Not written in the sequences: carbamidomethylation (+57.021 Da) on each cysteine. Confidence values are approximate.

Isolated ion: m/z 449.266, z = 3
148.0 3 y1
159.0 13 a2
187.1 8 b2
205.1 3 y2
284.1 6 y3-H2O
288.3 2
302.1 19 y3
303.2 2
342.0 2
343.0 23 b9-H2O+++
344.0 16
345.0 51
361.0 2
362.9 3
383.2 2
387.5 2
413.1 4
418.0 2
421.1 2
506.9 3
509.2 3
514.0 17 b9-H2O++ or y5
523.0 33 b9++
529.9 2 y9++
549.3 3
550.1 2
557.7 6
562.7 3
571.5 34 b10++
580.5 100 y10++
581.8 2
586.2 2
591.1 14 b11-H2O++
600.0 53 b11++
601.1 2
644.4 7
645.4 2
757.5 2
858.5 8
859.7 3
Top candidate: SVTIKFRLVPGE, probability 99%
Modified residues: none
Molecular formula: C62H104N16O17
Explained intensity: 71%
Cleavages seen: 5 of 11
Protein's organism: Schizosaccharomyces pombe
Observed mass: 1344.776 Da
Residues the ladder does not order: S1-V2, I4-V9

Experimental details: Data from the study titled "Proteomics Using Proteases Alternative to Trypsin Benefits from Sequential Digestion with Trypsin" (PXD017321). In terms of species, the sample is from Schizosaccharomyces pombe OY26. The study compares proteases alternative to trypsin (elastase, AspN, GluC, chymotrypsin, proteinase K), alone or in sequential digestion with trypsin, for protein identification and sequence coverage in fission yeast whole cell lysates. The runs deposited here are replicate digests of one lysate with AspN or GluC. Experimental condition: strain: oy26; material: whole cell lysate; extract: in-gel digest with GluC. Cleavage enzyme: Glu-C. Mass spectrometer LTQ Orbitrap Elite, fragmentation CID. Low-resolution MS/MS; allow 0.5 m/z on fragment masses.